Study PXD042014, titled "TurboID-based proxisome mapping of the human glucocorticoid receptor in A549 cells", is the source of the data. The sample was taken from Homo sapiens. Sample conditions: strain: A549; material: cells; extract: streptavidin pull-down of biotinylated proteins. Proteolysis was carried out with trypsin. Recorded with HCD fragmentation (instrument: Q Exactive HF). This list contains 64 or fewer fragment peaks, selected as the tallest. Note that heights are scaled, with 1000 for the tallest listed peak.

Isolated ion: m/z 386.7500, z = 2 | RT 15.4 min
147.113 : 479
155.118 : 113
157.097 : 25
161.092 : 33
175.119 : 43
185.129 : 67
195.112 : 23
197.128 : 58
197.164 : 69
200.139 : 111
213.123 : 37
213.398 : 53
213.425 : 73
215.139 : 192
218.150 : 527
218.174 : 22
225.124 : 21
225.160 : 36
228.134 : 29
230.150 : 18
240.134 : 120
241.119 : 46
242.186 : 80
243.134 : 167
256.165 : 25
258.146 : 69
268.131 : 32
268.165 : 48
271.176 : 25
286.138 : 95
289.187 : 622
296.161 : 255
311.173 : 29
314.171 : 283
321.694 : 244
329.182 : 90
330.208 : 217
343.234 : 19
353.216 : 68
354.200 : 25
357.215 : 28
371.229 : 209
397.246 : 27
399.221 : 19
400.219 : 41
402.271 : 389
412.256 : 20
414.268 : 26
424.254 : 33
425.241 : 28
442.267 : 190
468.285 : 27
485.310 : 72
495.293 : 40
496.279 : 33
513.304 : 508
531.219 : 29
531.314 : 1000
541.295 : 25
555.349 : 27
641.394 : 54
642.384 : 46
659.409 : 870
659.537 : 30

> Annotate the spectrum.
y1+ +K at 147.11, y2+ +A at 218.15, y3+ +A at 289.19, y4+ +I at 402.27, y5+ +E at 531.31, y6+ +K at 659.41, y6++ at 330.21, b2+ +IK at 242.19, b3+ +E at 371.23, b5+ +IA at 555.35, y2-H2O+ at 200.14, y3-H2O+ at 271.18, y5-H2O+ at 513.30, y6-H2O+ at 641.39, y6-NH3+ at 642.38, y6-NH3++ at 321.69, b2-NH3+ at 225.16, b3-H2O+ at 353.22, b3-NH3+ at 354.20, a3+ at 343.23, int. IA at 185.13, int. EI-CO at 215.14, int. EI-H2O at 225.12, int. KE-CO at 230.15, int. KE-H2O at 240.13, int. EI at 243.13, int. IAA at 256.17, int. KE at 258.15, int. EIA-H2O at 296.16, int. EIA at 314.17, int. KEIA at 442.27

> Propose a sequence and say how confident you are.
- IKEIAAK, secure

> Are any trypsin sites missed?
Total missed: 1 (after K2).

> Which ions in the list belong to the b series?
b2, b3 and b5.

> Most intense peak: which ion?
The ion y5+ gives the peak at m/z 531.314; it corresponds to the last 5 residues (EIAAK), charge 1+.